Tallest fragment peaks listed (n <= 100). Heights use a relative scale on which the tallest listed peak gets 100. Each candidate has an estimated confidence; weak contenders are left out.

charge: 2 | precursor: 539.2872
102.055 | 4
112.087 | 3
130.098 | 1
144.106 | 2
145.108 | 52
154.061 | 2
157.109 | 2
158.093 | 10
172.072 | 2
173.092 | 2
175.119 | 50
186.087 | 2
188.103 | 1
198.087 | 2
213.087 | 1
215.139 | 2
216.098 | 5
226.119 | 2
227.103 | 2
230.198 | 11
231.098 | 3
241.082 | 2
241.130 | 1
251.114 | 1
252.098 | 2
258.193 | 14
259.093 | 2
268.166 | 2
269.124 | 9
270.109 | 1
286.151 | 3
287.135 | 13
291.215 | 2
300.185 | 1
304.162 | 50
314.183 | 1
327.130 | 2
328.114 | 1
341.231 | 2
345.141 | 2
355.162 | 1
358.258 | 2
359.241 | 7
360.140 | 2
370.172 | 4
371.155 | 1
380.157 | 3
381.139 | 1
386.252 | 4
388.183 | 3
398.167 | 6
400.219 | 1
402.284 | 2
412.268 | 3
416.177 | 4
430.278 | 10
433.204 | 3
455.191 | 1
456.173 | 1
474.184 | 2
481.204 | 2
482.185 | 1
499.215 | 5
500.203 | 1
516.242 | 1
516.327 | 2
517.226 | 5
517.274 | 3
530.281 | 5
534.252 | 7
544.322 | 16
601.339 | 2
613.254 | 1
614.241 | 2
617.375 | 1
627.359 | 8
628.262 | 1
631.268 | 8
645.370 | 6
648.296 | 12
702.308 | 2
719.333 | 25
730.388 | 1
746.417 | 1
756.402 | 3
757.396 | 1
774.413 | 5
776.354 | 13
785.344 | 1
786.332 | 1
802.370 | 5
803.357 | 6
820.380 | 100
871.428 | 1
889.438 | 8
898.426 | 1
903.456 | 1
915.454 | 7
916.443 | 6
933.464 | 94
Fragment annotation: {"y7": 820.380, "tag ion": 145.108, "y2": 304.162, "y1": 175.119, "y6": 719.333, "b4": 544.322, "b1": 258.193, "y2-NH3": 287.135, "y5": 648.296, "a1": 230.198, "b3": 430.278, "y1-NH3": 158.093, "y5-NH3": 631.268, "b5-H2O": 627.359, "y4": 534.252, "b2": 359.241, "b5": 645.370, "y7-NH3": 803.357, "y4-NH3": 517.226, "y7-H2O": 802.370, "prec-H2O 2+": 530.281, "b6": 774.413, "internal-NT": 216.098, "imm E": 102.055, "y3-NH3": 416.177, "y3": 433.204, "internal-TE": 231.098, "imm R-NH3": 112.087, "internal-TANT": 388.183, "b6-H2O": 756.402, "y2-H2O": 286.151, "b3-H2O": 412.268, "a4": 516.327, "a3": 402.284, "internal-NTE-H2O": 327.130, "internal-NT-H2O": 198.087, "b2-H2O": 341.231, "y6-NH3": 702.308, "internal-TA": 173.092, "internal-TEE": 360.140, "y1-H2O": 157.109, "internal-NTE": 345.141, "internal-EE": 259.093, "internal-EE-H2O": 241.082, "internal-AN": 186.087, "internal-NTEE": 474.184, "internal-TE-H2O": 213.087, "a6": 746.417, "y4-H2O": 516.242, "b7": 903.456, "a5": 617.375, "internal-NT-CO": 188.103}
Call: [iTRAQ4plex]-ITANTEER 0.99
PTMs: an iTRAQ 4-plex tag on the N-terminus | Formula: C41[13C]3H76N13[15N]O17 | Theoretical neutral mass: 1076.5584 Da | Error: +1.4 ppm | Matched intensity: 69% | Cleavages seen: 7 of 7 | Measured neutral mass: 1076.560 Da | Residues whose order the peaks leave open: none

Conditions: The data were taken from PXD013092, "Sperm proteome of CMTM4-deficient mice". organism=Mus musculus. Experimental condition: material: sperm; itraq mix: Cmtm4 knockout and wild type. The protein sample was treated with trypsin for digestion. MS/MS acquired on Q Exactive.